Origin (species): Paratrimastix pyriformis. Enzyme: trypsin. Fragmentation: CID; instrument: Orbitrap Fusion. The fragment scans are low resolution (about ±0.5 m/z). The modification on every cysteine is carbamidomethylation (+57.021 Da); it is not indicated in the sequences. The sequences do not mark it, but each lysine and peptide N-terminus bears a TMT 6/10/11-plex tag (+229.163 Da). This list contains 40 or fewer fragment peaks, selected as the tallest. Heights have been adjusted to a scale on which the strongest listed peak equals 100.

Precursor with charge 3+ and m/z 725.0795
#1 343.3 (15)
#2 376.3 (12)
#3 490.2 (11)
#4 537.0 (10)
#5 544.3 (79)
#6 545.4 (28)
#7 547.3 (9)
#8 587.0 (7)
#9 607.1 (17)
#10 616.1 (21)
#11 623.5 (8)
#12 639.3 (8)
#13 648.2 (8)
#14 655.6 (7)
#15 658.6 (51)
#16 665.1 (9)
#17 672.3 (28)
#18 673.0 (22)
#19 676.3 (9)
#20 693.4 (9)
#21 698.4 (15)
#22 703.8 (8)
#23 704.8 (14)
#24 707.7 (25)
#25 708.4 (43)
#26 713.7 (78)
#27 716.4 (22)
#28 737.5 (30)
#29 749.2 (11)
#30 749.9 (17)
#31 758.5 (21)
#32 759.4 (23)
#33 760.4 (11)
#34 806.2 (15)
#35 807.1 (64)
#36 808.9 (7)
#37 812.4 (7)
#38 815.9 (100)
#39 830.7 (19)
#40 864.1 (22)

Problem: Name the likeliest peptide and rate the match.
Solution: FHMQSLVTGIATNPAK 0.99

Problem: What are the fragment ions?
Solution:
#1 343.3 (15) unknown
#2 376.3 (12) y1
#3 490.2 (11) unknown
#4 537.0 (10) b7++
#5 544.3 (79) y3
#6 545.4 (28) y3 isotope
#7 547.3 (9) unknown
#8 587.0 (7) unknown
#9 607.1 (17) b9-H2O++
#10 616.1 (21) b9++
#11 623.5 (8) unknown
#12 639.3 (8) unknown
#13 648.2 (8) unknown
#14 655.6 (7) unknown
#15 658.6 (51) y4
#16 665.1 (9) unknown
#17 672.3 (28) b10++
#18 673.0 (22) unknown
#19 676.3 (9) unknown
#20 693.4 (9) unknown
#21 698.4 (15) unknown
#22 703.8 (8) unknown
#23 704.8 (14) unknown
#24 707.7 (25) unknown
#25 708.4 (43) unknown
#26 713.7 (78) unknown
#27 716.4 (22) unknown
#28 737.5 (30) unknown
#29 749.2 (11) unknown
#30 749.9 (17) unknown
#31 758.5 (21) b12++
#32 759.4 (23) y5
#33 760.4 (11) y5 isotope
#34 806.2 (15) unknown
#35 807.1 (64) unknown
#36 808.9 (7) unknown
#37 812.4 (7) y6-H2O
#38 815.9 (100) b13++
#39 830.7 (19) y6 or y14++
#40 864.1 (22) b14++

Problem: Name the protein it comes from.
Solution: Glycine cleavage system protein L (PAPYR_5544, A0ABQ8UH81), residues 231 to 246; the same sequence is also encoded elsewhere (other genes: 2).

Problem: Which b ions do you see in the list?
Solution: b7, b9, b10, b12, b13 and b14.